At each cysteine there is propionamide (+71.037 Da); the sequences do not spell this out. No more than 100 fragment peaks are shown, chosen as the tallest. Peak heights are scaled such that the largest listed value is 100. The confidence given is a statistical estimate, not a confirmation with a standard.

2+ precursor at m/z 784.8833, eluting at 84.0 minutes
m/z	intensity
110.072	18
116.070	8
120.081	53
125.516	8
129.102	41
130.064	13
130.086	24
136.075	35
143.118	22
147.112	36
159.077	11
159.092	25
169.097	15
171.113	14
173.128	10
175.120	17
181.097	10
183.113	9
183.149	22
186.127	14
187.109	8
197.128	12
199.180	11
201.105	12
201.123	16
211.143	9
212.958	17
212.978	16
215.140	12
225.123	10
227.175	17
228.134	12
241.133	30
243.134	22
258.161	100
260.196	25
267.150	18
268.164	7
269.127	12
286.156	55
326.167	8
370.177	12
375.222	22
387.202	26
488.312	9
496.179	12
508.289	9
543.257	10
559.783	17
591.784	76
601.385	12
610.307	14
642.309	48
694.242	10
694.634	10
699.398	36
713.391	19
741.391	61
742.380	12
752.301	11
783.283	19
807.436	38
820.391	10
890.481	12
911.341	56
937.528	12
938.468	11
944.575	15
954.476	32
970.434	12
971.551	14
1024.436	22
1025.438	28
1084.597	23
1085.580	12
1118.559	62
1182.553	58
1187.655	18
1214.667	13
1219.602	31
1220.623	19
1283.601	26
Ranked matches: {"WVTPMM[+15.9949]GELYGLR": 0.65, "WVTPM[+15.9949]MGELYGLR": 0.35}
Measured neutral mass: 1567.752 Da
Peak labels, taking the likeliest candidate: y1 175.12, y4 508.29, y7 807.44, y8 954.48, y9(2+) 543.26, y10 1182.55, y10(2+) 591.78, y11 1283.60, y11(2+) 642.31, b2 286.16, b3 387.20, y10-CH4SO 1118.56, y10-CH4SO(2+) 559.78, y11-CH4SO(2+) 610.31, a2 258.16, Y immonium 136.08, W immonium 159.09

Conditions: Organism(s): Bos taurus. The sample: strain: German Holstein; material: kidney cortex and medulla; medium: total mixed ration, 15% crude protein. Digestion was done with trypsin. Acquisition instrument: Q Exactive HF.